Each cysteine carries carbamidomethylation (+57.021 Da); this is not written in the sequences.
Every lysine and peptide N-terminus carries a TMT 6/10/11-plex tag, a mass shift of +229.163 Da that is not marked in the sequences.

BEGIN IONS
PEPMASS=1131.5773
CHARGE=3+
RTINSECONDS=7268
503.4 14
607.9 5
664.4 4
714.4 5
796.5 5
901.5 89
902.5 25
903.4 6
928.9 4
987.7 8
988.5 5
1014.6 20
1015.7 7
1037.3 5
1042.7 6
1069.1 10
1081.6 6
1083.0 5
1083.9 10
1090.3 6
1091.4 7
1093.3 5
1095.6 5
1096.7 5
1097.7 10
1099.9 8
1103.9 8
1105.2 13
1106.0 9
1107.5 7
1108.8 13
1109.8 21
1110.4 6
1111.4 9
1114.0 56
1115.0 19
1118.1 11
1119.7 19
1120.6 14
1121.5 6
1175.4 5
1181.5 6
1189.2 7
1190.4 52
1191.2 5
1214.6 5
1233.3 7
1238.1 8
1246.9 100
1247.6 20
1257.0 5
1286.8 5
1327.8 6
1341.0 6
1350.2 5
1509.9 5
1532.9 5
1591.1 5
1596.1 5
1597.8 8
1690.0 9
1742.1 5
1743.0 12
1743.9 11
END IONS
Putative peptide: EGQHDVFGDISFLQGNYELLPGNQEK
P(correct): 90%
PTMs: only the fixed ones
Molecular formula: C146[13C]8H232N36[15N]2O48
Precursor error: +0.3 ppm
Intensity explained: 43%
Cleavages seen: 8 of 25
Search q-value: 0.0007
Source protein: Cdc42 effector protein 3 (CDC42EP3, Q9UKI2)
Observed mass: 3391.710 Da
Labelled peaks: 607.9 (b9^2); 796.5 (b5); 901.5 (y6); 902.5 (y6+i); 987.7 (b16^2); 1014.6 (y7); 1015.7 (y7+i); 1042.7 (b7); 1069.1 (b17^2); 1090.3 (y17^2); 1190.4 (b19^2); 1214.6 (b9); 1246.9 (b20^2); 1327.8 (b10)

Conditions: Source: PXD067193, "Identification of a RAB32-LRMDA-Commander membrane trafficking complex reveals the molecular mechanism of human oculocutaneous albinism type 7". Sample species: Homo sapiens. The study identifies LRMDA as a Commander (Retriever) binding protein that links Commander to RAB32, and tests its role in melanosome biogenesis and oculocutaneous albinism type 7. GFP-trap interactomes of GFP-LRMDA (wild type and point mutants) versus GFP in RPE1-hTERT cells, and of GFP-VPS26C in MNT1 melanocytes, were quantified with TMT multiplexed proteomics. Sample details: material: GFP-trap pulldown from cultured cells; treatment: GFP-trap pull-down; method: TMT 10plex, high-pH fractionated, SPS-MS3, Proteome Discoverer result file. The digesting enzyme was trypsin. Ions fragmented via CID. Fragment masses are of low resolution, good to about 0.5 m/z.